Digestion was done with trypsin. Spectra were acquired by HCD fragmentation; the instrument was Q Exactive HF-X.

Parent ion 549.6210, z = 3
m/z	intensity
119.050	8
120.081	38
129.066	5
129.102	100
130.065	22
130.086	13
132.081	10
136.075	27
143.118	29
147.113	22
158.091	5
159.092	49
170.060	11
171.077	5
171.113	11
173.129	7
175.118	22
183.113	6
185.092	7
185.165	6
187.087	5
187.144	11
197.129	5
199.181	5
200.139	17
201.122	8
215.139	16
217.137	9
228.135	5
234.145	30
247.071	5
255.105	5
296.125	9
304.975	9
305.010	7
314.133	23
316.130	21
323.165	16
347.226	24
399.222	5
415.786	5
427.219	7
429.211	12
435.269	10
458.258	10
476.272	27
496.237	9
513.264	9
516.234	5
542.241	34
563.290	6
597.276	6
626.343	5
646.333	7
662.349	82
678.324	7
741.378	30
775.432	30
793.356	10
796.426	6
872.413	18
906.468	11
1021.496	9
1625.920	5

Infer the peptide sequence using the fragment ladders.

Precursor at m/z 549.6210 and 3+, hence neutral mass 1645.841 Da.

y ladder (C-terminus first), start = water + proton (19.018):
y1 147.113: +128.095 = K
y2 234.145: +87.032 = S
y3 347.226: +113.081 = L/I
y4 476.272: +129.046 = E
y5 662.349: +186.077 = W
y6 775.432: +113.083 = L/I
y7 906.468: +131.036 = M
y8 1021.496: +115.028 = D
End of the y ladder to MH+: 625.35 = a gap, left open

b series, read from the N-terminus, starting from a proton (1.007):
b2 200.139: +199.132 = a gap, perhaps A + K
b? 513.264: +313.125 = a gap, left open
b? 626.343: +113.079 = L/I
b? 741.378: +115.035 = D
b? 872.413: +131.035 = M

Partial sequence: {199.132}{313.125}LDMLWELSK. Leu and Ile weigh the same, so both are written L.

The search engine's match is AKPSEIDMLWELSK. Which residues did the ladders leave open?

The gap of 199.132 is AK, calculated 199.132.
The gap of 313.125 is PSE, calculated 313.127.
Peptide mass: 1645.839 Da (calculated).

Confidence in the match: 99%
Peak annotations: 129.102 y1-H2O+ | 130.086 y1-NH3+ | 147.113 y1+ | 159.092 immonium W | 173.129 int(LS-CO) | 183.113 b2-NH3+ | 185.092 int(PS) | 200.139 b2+ | 201.122 int(LS) | 234.145 y2+ | 296.125 int(PSE-H2O) | 314.133 int(PSE) | 316.130 int(WE) | 323.165 y5-NH3++ | 347.226 y3+ | 427.219 int(PSEI) | 429.211 int(LWE) | 458.258 y4-H2O+ | 476.272 y4+ | 496.237 b5-NH3+ | 513.264 b5+ | 542.241 int(PSEID) | 626.343 b6+ | 662.349 y5+ | 741.378 b7+ | 775.432 y6+ | 872.413 b8+ | 906.468 y7+ | 1021.496 y8+